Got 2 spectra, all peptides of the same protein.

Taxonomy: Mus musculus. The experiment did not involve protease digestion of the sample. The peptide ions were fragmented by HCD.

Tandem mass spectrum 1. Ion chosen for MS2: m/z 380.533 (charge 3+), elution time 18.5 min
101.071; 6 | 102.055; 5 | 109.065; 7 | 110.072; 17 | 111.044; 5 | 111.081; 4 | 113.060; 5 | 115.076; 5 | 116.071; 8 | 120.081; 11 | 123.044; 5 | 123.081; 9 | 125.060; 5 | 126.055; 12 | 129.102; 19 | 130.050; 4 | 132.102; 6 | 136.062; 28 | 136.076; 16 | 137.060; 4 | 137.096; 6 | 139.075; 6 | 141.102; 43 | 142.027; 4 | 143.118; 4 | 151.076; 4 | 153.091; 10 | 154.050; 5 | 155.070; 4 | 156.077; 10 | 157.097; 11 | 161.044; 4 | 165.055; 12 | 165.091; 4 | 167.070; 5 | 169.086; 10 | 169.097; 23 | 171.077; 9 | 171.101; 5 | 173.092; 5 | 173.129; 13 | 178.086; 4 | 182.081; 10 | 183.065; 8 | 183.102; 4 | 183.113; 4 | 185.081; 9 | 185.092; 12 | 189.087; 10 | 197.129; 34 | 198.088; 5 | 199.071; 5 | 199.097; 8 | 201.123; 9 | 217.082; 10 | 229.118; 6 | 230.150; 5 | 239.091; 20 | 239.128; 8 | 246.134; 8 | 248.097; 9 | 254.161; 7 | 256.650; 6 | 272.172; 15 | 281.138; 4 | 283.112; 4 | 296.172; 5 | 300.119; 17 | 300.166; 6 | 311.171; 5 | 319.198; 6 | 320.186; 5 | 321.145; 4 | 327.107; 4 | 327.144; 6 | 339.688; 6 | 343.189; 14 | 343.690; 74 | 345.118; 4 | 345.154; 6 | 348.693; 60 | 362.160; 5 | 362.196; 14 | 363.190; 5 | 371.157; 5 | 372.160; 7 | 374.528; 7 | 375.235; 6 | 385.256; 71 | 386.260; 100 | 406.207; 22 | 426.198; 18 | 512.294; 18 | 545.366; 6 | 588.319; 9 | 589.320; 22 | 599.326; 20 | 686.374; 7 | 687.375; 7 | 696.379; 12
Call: QSLDPSHRIS, probability 99%
Fragment annotation: 375.24 -> y3, 512.29 -> y4, 256.65 -> y4^2, 599.33 -> y5, 300.17 -> y5^2, 696.38 -> y6, 348.69 -> y6^2, 406.21 -> y7^2, 201.12 -> y2-H2O, 339.69 -> y6-H2O^2, 198.09 -> b2-H2O, 199.07 -> b2-NH3, 311.17 -> b3-H2O, 426.20 -> b4-H2O, 101.07 -> a1, 374.53 -> p-H2O^3, 110.07 -> H immonium

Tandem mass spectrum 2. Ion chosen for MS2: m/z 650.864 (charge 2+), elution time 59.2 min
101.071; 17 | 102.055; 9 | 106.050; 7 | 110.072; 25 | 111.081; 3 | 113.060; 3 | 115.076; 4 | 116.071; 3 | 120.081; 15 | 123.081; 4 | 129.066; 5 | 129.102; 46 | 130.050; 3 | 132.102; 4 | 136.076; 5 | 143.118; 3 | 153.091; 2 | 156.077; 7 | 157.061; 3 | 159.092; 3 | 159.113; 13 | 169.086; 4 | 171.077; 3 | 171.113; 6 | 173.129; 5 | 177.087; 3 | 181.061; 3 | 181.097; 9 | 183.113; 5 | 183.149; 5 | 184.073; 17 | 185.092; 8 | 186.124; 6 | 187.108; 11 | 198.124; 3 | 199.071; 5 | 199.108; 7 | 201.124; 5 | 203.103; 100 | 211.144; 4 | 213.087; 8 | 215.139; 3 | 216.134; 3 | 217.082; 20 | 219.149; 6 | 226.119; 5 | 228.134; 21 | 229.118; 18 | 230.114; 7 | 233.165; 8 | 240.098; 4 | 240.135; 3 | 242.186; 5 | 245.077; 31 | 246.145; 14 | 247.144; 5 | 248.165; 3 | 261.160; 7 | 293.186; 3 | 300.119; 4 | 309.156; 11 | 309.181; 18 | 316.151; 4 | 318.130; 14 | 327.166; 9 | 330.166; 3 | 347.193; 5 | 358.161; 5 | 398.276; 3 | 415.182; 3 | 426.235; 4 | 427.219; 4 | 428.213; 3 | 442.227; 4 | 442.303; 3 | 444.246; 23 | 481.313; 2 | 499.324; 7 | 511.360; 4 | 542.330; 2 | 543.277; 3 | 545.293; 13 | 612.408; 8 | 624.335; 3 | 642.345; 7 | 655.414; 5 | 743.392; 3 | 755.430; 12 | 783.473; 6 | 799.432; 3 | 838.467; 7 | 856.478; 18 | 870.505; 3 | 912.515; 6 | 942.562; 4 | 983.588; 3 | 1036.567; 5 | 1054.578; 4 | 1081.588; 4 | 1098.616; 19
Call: SVLKNLQSLDPS, probability 99%
Fragment annotation: 106.05 -> y1, 203.10 -> y2, 318.13 -> y3, 187.11 -> b2, 542.33 -> b5, 655.41 -> b6, 783.47 -> b7, 870.51 -> b8, 983.59 -> b9, 1098.62 -> b10, 185.09 -> y2-H2O, 300.12 -> y3-H2O, 1081.59 -> b10-NH3, 159.11 -> a2, 642.35 -> p-NH3^2, 316.15 -> int SLD, 101.07 -> Q immonium

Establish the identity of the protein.
Cholecystokinin (Cck, P09240).

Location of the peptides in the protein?
SVLKNLQSLDPS (78-89), QSLDPSHRIS (84-93).

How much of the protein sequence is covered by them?
They cover 16 of 115 residues (14%).